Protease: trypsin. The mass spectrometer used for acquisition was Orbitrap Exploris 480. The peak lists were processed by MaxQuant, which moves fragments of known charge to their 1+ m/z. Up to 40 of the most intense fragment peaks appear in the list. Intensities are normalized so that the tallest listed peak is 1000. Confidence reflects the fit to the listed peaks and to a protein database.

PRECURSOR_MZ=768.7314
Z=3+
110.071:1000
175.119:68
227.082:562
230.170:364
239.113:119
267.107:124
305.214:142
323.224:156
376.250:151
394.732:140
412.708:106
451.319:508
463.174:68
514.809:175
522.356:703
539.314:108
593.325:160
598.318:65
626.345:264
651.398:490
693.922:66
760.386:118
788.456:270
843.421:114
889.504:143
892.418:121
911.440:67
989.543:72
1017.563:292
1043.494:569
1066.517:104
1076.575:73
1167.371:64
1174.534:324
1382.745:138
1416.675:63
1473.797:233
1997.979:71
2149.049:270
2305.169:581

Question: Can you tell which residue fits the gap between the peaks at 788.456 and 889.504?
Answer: Delta = 101.048; match: threonine (T) (residue mass 101.048).

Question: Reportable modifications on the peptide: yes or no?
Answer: Yes, namely a TMTpro tag on the N-terminus and a TMTpro tag on K16.

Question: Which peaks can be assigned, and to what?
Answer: imm. H (110.071), int TH (239.113), int HE (267.107), intact tag (305.214), b1 (376.250), y4++ (394.732), y1 (451.319), y2 (522.356), b2 (539.314), b3 (626.345), y3 (651.398), y4 (788.456), y5 (889.504), b6-H2O (911.440), y7 (1017.563), b7 (1043.494), b8 (1174.534)

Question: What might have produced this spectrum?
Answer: [+304.2071]-AYSTDSNMLGATHEAK[+304.2071]
Estimated probability: 99%
Could also be: none close